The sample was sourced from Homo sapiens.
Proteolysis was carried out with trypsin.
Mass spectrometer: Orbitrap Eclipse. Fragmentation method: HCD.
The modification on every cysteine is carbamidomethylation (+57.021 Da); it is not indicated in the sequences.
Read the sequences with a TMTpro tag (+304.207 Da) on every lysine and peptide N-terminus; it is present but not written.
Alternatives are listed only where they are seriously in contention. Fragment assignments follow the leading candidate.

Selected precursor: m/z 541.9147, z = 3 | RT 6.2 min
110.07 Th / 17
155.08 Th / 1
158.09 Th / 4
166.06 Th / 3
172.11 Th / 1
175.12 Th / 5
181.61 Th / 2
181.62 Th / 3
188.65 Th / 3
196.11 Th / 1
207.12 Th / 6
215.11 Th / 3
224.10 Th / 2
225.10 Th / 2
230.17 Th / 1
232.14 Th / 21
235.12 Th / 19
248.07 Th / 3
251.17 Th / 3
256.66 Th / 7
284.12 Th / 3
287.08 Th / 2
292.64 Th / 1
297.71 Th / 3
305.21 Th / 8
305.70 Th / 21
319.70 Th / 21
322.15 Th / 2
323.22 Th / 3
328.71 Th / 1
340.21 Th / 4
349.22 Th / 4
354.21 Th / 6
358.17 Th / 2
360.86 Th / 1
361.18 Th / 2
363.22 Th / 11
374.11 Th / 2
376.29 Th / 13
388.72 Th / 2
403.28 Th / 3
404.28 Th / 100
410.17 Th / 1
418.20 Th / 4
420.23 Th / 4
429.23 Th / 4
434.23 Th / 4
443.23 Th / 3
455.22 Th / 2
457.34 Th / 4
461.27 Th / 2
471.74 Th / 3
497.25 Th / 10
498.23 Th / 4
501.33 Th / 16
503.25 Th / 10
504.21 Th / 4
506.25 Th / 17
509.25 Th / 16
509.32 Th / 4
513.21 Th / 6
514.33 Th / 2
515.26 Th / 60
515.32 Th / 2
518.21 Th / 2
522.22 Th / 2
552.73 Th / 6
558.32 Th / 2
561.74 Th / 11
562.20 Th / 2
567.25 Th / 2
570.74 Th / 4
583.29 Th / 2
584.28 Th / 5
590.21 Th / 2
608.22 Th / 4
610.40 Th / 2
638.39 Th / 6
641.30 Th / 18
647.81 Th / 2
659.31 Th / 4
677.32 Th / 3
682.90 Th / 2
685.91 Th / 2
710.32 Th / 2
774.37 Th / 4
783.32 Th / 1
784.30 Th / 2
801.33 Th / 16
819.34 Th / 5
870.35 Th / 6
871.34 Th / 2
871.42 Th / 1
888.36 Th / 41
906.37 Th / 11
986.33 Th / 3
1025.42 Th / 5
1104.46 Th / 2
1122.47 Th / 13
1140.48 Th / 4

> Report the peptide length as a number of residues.
It contains 12 residues.

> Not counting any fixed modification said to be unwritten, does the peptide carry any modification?
Modified: yes (phosphorylation on S7).

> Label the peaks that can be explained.
b1: 404.28
y5: 515.26
y9-H3PO4: 888.36
b3^2+: 319.70
y2: 232.14
internal-PH: 235.12
y7-H3PO4: 641.30
b7-H3PO4^2+: 506.25
immonium H: 110.07
b2: 501.33
prec-H3PO4^3+: 509.25
y8-H3PO4: 801.33
y11-H3PO4: 1122.47
a1: 376.29
y11-H3PO4^2+: 561.74
b4^2+: 363.22
y5-H2O: 497.25
cleaved tag: 305.21
internal-PH-CO: 207.12
y10-H3PO4^2+: 513.21
b3: 638.39
b4-H2O^2+: 354.21
y1: 175.12
y6-H3PO4: 584.28
y10-H3PO4: 1025.42
b5-H2O^2+: 434.23
y1-NH3: 158.09
y5-NH3: 498.23
y4: 418.20
b5^2+: 443.23
b6^2+: 471.74
y2-NH3: 215.11
internal-SC: 248.07
y9: 986.33
internal-PGE: 284.12
internal-PHS: 322.15
y10^2+: 562.20
internal-HS: 225.10
b9-H3PO4^2+: 583.29
a3: 610.40
y3: 361.18
b10-H3PO4^2+: 647.81
y6-H3PO4^2+: 292.64
internal-PG: 155.08

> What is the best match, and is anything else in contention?
#1 VPHSCGS[+79.9663]PGEGR (confidence 0.98)

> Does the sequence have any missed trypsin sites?
No missed cleavages.

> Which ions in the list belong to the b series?
b1, b2, b3, b4, b5 and b6.